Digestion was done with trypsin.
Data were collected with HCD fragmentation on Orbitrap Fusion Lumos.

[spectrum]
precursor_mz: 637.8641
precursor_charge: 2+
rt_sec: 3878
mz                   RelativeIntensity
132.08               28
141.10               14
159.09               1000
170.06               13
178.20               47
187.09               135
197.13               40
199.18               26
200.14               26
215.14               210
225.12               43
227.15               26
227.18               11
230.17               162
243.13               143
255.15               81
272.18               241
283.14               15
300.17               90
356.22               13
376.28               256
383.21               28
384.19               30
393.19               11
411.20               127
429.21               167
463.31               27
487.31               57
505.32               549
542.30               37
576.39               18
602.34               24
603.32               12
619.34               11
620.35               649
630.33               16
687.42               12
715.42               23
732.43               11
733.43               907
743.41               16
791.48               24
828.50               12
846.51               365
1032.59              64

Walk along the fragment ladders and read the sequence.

Charge 2+ and m/z 637.8641 put the neutral mass of the precursor at 1273.714 Da.

y ions in order from the C-terminus, measured from water plus a proton (19.018):
y1 376.28: +357.26 = K(+229.16)
y2 505.32: +129.04 = E
y3 620.35: +115.03 = D
y4 733.43: +113.08 = L/I
y5 846.51: +113.08 = L/I
y6 1032.59: +186.08 = W
Final y -> MH+: 242.13 = a gap that fits E + L/I (order open)

b ladder (N-terminus first), start = proton (1.007):
b2 243.13: +242.12 = a gap that fits E + L/I (order open)
b3 429.21: +186.08 = W
b4 542.30: +113.09 = L/I

The steps fix [gap 242.12]WLLDEK[+229.1629], where a mass stands for residues that they leave open. Read L as L or I.

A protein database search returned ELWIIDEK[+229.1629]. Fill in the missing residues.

- EL: calculated 242.127, observed 242.12
Calculated mass 1273.712 Da; observed 1273.714 Da.

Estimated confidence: 0.99
Peak annotations:
  159.09 W immonium
  199.18 int. II-CO
  215.14 a2
  225.12 b2-H2O
  227.18 int. II
  230.17 cleaved tag
  243.13 b2
  272.18 int. LW-CO
  300.17 int. LW
  376.28 y1
  411.20 b3-H2O
  429.21 b3
  487.31 y2-H2O
  505.32 y2
  542.30 b4
  602.34 y3-H2O
  603.32 y3-NH3
  620.35 y3
  715.42 y4-H2O
  733.43 y4
  828.50 y5-H2O
  846.51 y5
  1032.59 y6